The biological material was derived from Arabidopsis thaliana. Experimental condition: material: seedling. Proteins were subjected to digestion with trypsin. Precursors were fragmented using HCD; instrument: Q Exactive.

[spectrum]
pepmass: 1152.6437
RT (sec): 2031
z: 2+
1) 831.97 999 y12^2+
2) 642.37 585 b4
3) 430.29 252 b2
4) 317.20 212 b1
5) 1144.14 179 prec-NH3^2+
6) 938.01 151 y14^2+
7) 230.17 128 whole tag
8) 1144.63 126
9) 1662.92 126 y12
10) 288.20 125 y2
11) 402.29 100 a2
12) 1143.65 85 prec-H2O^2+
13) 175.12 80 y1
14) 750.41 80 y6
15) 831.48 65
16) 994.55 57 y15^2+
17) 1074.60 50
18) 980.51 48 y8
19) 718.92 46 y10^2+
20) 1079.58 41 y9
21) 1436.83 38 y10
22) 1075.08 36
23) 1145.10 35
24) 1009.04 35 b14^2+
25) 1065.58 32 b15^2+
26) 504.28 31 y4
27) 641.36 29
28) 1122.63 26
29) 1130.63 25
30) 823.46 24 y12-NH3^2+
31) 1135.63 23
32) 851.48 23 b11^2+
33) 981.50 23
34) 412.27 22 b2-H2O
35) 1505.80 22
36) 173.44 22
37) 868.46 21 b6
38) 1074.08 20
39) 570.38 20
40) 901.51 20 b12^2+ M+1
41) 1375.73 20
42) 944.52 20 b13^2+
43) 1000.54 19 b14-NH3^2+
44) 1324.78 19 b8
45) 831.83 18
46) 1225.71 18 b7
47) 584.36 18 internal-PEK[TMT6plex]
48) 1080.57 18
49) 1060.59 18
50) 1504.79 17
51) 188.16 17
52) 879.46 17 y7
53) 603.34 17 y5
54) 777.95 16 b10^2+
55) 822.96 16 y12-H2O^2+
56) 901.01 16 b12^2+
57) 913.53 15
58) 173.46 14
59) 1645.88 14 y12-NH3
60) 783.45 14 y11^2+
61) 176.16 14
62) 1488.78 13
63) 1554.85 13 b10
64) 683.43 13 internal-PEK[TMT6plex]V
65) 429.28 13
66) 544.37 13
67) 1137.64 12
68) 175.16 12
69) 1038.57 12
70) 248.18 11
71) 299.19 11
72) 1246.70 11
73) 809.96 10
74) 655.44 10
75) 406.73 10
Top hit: [TMT6plex]-SLPDPEK[TMT6plex]VTEFVSELR
Match confidence: 99%
Mods: a TMT 6/10/11-plex tag on the N-terminus and a TMT 6/10/11-plex tag on K7; Elemental formula: C98[13C]8H172N22[15N]2O32; Theoretical neutral mass: 2303.2779 Da; Neutral mass: 2303.273 Da